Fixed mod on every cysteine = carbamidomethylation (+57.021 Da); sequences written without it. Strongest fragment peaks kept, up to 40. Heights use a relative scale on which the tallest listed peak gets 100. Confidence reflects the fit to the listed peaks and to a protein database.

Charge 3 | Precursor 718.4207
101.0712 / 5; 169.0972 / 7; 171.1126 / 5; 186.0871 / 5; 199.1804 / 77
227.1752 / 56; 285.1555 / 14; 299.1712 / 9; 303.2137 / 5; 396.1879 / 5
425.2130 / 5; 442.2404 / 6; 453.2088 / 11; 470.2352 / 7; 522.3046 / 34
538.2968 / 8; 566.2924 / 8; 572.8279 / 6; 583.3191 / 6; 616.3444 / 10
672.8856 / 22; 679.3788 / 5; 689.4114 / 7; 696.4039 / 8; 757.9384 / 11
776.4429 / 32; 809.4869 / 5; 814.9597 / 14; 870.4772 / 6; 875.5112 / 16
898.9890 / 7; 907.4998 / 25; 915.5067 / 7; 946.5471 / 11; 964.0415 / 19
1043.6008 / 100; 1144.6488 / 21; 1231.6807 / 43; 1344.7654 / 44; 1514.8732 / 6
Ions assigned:
m/z 303.2137: y2 +RK
m/z 689.4114: y5 +CII
m/z 776.4429: y6 +S
m/z 875.5112: y7 +V
m/z 946.5471: y8 +A
m/z 1043.6008: y9 +P
m/z 522.3046: y9++
m/z 1144.6488: y10 +T
m/z 572.8279: y10++
m/z 1231.6807: y11 +S
m/z 616.3444: y11++
m/z 1344.7654: y12 +L
m/z 672.8856: y12++
m/z 1514.8732: y14 +GI
m/z 757.9384: y14++
m/z 814.9597: y15++ +N
m/z 907.4998: y17++ +GQ
m/z 964.0415: y18++ +I
m/z 227.1752: b2 +LI
m/z 696.4039: b7
m/z 809.4869: b8 +I
m/z 870.4772: y16-NH3++
m/z 898.9890: y17-NH3++
m/z 679.3788: b7-NH3
m/z 199.1804: a2
m/z 169.0972: internal PA
m/z 171.1126: internal IG
m/z 186.0871: internal GQ
m/z 285.1555: internal NGI
m/z 299.1712: internal IGQ
m/z 101.0712: imm Q
First choice: LIIGQNGILSTPAVSCIIRK, 99%
Mass error: +0.0 ppm; Matched intensity: 91%; Protein's organism: Homo sapiens; Order taken from the database: G4-Q5, C16-I18, R19-K20

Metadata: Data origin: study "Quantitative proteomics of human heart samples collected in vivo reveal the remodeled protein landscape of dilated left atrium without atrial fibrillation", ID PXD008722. Species: Homo sapiens. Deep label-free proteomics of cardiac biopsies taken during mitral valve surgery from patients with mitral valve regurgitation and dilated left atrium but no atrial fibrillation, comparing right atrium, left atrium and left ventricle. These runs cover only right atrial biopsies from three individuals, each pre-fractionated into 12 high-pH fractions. The sample: material: right atrium biopsy; clinical group: mitral valve regurgitation; fraction: 7. Enzyme: trypsin. The instrument was Q Exactive, and the fragmentation method was HCD.